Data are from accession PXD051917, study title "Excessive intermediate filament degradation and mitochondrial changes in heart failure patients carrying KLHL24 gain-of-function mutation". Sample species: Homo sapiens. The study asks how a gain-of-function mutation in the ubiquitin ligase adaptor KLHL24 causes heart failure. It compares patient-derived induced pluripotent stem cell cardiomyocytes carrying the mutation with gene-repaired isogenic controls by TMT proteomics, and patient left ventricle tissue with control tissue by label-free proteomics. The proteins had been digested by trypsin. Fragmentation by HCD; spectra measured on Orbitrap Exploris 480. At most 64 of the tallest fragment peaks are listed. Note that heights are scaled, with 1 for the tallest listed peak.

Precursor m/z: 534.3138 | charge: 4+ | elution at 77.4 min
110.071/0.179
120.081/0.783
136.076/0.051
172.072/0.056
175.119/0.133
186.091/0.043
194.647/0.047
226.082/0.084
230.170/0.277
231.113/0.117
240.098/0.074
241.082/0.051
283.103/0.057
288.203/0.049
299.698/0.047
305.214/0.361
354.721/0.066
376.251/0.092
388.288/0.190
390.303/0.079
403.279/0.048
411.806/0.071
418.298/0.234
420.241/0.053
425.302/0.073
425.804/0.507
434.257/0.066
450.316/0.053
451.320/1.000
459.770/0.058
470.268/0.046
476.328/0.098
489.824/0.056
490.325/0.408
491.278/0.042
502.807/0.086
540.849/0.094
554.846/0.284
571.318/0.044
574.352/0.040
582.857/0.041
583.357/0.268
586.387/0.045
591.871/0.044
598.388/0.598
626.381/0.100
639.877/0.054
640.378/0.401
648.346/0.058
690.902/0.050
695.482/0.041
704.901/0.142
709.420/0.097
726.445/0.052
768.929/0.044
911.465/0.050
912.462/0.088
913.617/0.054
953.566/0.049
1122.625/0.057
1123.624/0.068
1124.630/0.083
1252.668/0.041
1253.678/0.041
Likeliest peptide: (tmtpro)-LK(tmtpro)EEGNEQFK(tmtpro)
Est. probability: 0.99
Formula: C77[13C]21H159N17[15N]6O28 | Monoisotopic mass: 2133.2252 Da | Mass error: +0.4 ppm | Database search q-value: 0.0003 | Source protein: Tetratricopeptide repeat protein 1 (TTC1, Q99614) | Protein positions: 119-128 | Protein's organism: Homo sapiens | Observed mass: 2133.226 Da
What each peak is:
110.071/0.179 unknown
120.081/0.783 imm. F
136.076/0.051 unknown
172.072/0.056 int(GN)
175.119/0.133 unknown
186.091/0.043 unknown
194.647/0.047 unknown
226.082/0.084 unknown
230.170/0.277 unknown
231.113/0.117 unknown
240.098/0.074 unknown
241.082/0.051 unknown
283.103/0.057 unknown
288.203/0.049 unknown
299.698/0.047 y2^2+
305.214/0.361 whole tag
354.721/0.066 unknown
376.251/0.092 unknown
388.288/0.190 unknown
390.303/0.079 a1
403.279/0.048 unknown
411.806/0.071 unknown
418.298/0.234 b1
420.241/0.053 unknown
425.302/0.073 unknown
425.804/0.507 b2^2+
434.257/0.066 unknown
450.316/0.053 unknown
451.320/1.000 y1
459.770/0.058 unknown
470.268/0.046 unknown
476.328/0.098 unknown
489.824/0.056 unknown
490.325/0.408 b3^2+
491.278/0.042 unknown
502.807/0.086 unknown
540.849/0.094 unknown
554.846/0.284 b4^2+
571.318/0.044 unknown
574.352/0.040 b5-H2O^2+
582.857/0.041 unknown
583.357/0.268 b5^2+
586.387/0.045 unknown
591.871/0.044 unknown
598.388/0.598 y2
626.381/0.100 unknown
639.877/0.054 unknown
640.378/0.401 b6^2+
648.346/0.058 unknown
690.902/0.050 unknown
695.482/0.041 unknown
704.901/0.142 b7^2+
709.420/0.097 y3-NH3
726.445/0.052 y3
768.929/0.044 b8^2+
911.465/0.050 unknown
912.462/0.088 unknown
913.617/0.054 unknown
953.566/0.049 unknown
1122.625/0.057 unknown
1123.624/0.068 unknown
1124.630/0.083 unknown
1252.668/0.041 unknown
1253.678/0.041 unknown